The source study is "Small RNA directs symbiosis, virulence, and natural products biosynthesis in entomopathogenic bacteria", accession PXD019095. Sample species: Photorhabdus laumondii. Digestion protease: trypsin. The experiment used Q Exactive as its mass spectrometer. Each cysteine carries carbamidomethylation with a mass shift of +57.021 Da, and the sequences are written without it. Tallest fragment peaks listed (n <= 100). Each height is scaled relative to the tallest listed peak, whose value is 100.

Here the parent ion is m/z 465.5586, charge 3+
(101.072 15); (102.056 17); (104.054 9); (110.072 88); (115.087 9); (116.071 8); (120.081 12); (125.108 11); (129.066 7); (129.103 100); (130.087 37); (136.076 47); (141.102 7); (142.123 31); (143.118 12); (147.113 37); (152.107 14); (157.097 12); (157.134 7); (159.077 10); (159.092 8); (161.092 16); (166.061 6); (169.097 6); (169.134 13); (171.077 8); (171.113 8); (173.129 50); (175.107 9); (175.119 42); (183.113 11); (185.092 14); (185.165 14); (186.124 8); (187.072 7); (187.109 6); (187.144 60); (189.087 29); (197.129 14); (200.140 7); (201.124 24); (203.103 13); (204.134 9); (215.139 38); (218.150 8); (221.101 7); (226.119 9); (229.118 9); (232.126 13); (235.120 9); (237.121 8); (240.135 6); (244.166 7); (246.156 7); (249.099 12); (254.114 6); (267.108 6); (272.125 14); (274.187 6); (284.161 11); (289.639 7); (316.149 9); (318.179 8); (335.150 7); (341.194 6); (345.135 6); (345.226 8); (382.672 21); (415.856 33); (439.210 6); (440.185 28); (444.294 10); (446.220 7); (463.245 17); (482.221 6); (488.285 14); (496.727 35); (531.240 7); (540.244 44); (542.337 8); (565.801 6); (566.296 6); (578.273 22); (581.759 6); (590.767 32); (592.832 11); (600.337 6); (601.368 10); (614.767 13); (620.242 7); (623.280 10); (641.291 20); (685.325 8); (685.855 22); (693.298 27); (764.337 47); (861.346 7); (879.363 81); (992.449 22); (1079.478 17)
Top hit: LTTSLDADDCKR (prob. 0.99)
Modified residues: only the fixed ones; Elemental formula: C55H95N17O23S; Calculated mass: 1393.6507 Da; Backbone bonds with an ion: 10 of 11; Taxon: Photorhabdus laumondii; Measured neutral mass: 1393.654 Da; Order not shown by the fragments: C10-K11
Fragment ions: 175.119 = y1+ | 463.245 = y3+ | 232.126 = y3++ | 578.273 = y4+ | 289.639 = y4++ | 693.298 = y5+ | 764.337 = y6+ | 382.672 = y6++ | 879.363 = y7+ | 440.185 = y7++ | 992.449 = y8+ | 496.727 = y8++ | 1079.478 = y9+ | 540.244 = y9++ | 590.767 = y10++ | 641.291 = y11++ | 215.139 = b2+ | 446.220 = y3-NH3+ | 861.346 = y7-H2O+ | 531.240 = y9-H2O++ | 581.759 = y10-H2O++ | 197.129 = b2-H2O+ | 187.144 = a2+ | 316.149 = SLD internal